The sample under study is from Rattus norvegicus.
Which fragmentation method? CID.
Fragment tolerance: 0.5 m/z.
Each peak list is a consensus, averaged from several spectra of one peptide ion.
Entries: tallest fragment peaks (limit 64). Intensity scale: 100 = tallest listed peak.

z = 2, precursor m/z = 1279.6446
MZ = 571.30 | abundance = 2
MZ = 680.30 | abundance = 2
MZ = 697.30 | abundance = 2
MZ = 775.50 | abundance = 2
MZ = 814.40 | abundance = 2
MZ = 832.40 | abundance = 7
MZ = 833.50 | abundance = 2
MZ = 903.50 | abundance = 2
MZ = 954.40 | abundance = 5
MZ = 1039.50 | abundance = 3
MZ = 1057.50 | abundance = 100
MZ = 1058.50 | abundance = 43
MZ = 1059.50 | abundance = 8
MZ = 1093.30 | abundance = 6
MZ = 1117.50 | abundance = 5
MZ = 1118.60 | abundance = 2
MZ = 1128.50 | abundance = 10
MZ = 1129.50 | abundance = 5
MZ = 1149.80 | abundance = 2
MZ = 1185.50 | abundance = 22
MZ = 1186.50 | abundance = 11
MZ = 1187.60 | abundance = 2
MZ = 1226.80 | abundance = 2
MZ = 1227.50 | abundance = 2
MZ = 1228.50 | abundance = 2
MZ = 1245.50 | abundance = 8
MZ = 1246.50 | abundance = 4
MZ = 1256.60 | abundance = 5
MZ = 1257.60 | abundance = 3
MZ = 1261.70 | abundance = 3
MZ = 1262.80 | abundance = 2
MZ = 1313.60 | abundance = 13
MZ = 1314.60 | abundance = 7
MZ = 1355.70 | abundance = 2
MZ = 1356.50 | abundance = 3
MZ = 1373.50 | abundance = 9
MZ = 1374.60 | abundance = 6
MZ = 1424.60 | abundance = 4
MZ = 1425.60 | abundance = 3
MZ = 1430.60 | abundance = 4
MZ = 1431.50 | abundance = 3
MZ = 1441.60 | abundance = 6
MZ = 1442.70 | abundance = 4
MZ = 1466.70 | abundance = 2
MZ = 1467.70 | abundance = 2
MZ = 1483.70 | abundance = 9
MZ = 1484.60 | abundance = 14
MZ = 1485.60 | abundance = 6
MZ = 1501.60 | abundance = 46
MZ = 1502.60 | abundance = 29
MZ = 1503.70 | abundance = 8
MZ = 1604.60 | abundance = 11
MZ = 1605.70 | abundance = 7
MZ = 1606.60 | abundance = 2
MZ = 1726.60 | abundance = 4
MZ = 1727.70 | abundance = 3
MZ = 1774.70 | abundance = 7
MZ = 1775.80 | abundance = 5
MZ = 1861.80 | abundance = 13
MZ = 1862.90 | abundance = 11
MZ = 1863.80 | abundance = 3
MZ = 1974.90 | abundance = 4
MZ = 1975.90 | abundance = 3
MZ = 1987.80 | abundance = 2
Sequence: VC[Carbamidomethyl]NPIISGLYQGAGAPGAGGFGAQAPK (prob. 99%)
Modified residues: carbamidomethylation on C2
Molecular formula: C113H176N32O34S
Share of listed intensity explained: 91%
Cleavages seen: 13 of 26
Matched peaks:
* 571.30 = y6
* 680.30 = b6-NH3
* 697.30 = b6
* 814.40 = y9-H2O
* 832.40 = y9
* 833.50 = y9 isotope
* 903.50 = y10
* 954.40 = b9
* 1039.50 = y12-H2O
* 1057.50 = y12
* 1058.50 = y12 isotope
* 1117.50 = b10
* 1118.60 = b10 isotope
* 1128.50 = y13
* 1129.50 = y13 isotope
* 1185.50 = y14
* 1186.50 = y14 isotope
* 1227.50 = b11-H2O
* 1245.50 = b11
* 1246.50 = b11 isotope
* 1256.60 = y15
* 1257.60 = y15 isotope
* 1313.60 = y16
* 1314.60 = y16 isotope
* 1355.70 = b13-H2O
* 1356.50 = b13-NH3
* 1373.50 = b13
* 1374.60 = b13 isotope
* 1424.60 = y17-NH3
* 1425.60 = y17-NH3 isotope
* 1430.60 = b14
* 1431.50 = b14 isotope
* 1441.60 = y17
* 1442.70 = y17 isotope
* 1483.70 = b15-H2O
* 1484.60 = b15-NH3
* 1485.60 = b15-NH3 isotope
* 1501.60 = b15
* 1502.60 = b15 isotope
* 1604.60 = y18
* 1605.70 = y18 isotope
* 1726.60 = b18
* 1727.70 = b18 isotope
* 1774.70 = y20
* 1775.80 = y20 isotope
* 1861.80 = y21
* 1862.90 = y21 isotope
* 1974.90 = y22
* 1975.90 = y22 isotope
* 1987.80 = b21